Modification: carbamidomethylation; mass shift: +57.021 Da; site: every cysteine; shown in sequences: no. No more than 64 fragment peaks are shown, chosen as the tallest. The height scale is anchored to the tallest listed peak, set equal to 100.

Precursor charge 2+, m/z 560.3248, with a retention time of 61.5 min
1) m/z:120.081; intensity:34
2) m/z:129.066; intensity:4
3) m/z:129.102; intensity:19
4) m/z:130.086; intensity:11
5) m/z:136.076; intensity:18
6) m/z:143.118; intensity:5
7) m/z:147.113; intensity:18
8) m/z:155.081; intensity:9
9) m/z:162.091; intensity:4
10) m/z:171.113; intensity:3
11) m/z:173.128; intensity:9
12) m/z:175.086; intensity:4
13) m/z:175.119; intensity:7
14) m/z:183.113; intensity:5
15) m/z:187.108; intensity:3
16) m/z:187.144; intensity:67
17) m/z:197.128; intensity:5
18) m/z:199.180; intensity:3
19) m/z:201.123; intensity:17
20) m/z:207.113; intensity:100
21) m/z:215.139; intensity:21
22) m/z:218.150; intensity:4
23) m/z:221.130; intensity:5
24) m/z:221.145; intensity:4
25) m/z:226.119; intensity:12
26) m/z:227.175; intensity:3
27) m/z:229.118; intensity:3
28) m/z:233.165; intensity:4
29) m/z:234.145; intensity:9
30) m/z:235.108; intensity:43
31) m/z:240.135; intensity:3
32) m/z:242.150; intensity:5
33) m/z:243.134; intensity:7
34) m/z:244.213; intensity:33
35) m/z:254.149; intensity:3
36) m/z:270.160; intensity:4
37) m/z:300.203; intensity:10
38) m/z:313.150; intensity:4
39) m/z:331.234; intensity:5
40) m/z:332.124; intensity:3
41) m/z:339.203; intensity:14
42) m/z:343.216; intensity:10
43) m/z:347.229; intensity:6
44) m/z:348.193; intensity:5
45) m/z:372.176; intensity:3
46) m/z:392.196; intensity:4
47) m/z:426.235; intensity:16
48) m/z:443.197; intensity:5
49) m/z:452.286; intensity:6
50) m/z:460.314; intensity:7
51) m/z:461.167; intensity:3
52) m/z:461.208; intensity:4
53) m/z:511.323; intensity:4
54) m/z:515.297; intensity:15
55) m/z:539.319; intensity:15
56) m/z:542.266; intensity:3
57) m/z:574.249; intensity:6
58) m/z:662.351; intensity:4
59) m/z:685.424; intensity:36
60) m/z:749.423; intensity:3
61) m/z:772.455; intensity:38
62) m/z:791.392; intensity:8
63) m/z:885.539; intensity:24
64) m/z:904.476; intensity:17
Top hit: SFISPQLISK, 99%
Chemical formula: C52H86N12O15
Theoretical neutral mass: 1118.6336 Da
Explained intensity: 60%
Bond coverage: 7 of 9
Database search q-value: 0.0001
From protein: Uncharacterized protein (EHI_135800, C4M969)
Location: 398-407
Peaks accounted for:
ion	m/z
y1	147.11
y2	234.15
y3	347.23
y4	460.31
y6	685.42
y6^2	343.22
y7	772.46
y8	885.54
b2	235.11
b3	348.19
y1-H2O	129.10
y1-NH3	130.09
a2	207.11
internal IS-CO	173.13
internal IS-H2O	183.11
internal LI-CO	199.18
internal IS	201.12
internal PQ	226.12
internal LI	227.18
internal QL	242.15
internal SPQ	313.15
internal PQL	339.20
internal ISPQ	426.24
internal PQLI	452.29
internal PQLIS	539.32
imm. F	120.08

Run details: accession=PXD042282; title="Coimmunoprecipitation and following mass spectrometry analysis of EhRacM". The sample was prepared from Entamoeba histolytica HM-1:IMSS. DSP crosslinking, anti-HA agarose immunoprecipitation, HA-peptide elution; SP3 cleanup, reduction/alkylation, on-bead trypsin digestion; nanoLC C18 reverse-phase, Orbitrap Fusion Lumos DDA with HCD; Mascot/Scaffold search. Sample details: strain: HM-1:IMSS; material: trophozoites; genotype: empty vector (pEhEx-HA mock); treatment: DSP crosslinking; medium: BIS medium; extract: anti-HA co-immunoprecipitation eluate. Cleaved with trypsin. The instrument in this experiment was Orbitrap Fusion Lumos.